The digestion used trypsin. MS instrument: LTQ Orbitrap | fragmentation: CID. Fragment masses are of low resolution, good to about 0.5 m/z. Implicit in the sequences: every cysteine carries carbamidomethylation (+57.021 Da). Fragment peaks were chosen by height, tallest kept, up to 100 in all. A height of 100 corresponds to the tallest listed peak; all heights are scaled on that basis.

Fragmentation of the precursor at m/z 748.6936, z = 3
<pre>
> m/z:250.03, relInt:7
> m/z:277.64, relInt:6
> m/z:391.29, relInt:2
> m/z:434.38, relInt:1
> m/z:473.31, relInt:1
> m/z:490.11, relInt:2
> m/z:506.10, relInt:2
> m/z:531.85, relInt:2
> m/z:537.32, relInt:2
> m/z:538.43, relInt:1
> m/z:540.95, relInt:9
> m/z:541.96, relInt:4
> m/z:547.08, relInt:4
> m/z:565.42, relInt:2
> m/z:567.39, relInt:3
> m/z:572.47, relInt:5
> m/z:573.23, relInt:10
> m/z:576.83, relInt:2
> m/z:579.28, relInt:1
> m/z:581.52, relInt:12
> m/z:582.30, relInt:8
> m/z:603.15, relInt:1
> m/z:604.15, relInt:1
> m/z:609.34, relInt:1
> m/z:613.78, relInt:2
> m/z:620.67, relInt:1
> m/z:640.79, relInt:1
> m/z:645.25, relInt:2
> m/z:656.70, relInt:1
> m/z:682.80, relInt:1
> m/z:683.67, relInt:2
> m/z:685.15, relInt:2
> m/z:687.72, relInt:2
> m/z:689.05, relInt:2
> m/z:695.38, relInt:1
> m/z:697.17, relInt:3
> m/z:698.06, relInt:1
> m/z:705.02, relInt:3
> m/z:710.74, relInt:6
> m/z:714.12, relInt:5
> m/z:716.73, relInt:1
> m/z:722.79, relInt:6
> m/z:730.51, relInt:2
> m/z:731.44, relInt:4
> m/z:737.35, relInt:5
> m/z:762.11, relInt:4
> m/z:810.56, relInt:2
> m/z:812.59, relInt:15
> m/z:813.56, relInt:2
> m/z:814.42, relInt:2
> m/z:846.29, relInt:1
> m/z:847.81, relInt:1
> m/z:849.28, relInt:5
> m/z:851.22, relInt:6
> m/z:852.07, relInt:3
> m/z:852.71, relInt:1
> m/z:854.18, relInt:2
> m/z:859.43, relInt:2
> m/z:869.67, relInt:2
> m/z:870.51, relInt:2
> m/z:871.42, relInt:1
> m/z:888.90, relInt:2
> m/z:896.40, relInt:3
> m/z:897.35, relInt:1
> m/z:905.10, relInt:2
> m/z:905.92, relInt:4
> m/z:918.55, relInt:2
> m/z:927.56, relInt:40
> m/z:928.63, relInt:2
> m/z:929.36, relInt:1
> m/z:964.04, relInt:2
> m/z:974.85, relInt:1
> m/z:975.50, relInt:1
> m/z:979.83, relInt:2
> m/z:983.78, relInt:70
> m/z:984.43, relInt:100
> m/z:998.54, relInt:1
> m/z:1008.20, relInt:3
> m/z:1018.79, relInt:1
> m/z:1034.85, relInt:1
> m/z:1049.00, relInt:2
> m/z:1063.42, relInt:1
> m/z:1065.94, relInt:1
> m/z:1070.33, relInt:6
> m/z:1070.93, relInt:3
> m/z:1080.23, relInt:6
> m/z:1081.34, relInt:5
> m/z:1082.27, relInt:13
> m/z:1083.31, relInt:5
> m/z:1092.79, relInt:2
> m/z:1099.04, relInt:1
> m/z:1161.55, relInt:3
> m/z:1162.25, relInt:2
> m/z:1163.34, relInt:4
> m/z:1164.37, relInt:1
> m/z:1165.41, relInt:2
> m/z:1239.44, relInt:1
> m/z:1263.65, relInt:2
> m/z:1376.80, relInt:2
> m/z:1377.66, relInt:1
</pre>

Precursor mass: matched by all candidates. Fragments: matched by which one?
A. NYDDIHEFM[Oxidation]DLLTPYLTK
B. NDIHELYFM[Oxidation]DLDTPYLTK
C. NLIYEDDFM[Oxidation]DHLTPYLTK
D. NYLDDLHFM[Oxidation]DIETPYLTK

Chosen: D (NYLDDLHFM[Oxidation]DIETPYLTK). The b and y ion matches total 12 for A, 8 for B, 8 for C and 21 for D.

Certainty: 99%
Fragment assignments: 984.43: y16^2+, 927.56: y15^2+, 812.59: y13^2+ or b13^2+, 250.03: a2, 851.22: y7, 697.17: b11^2+, 852.07: y7 M+1, 869.67: y14^2+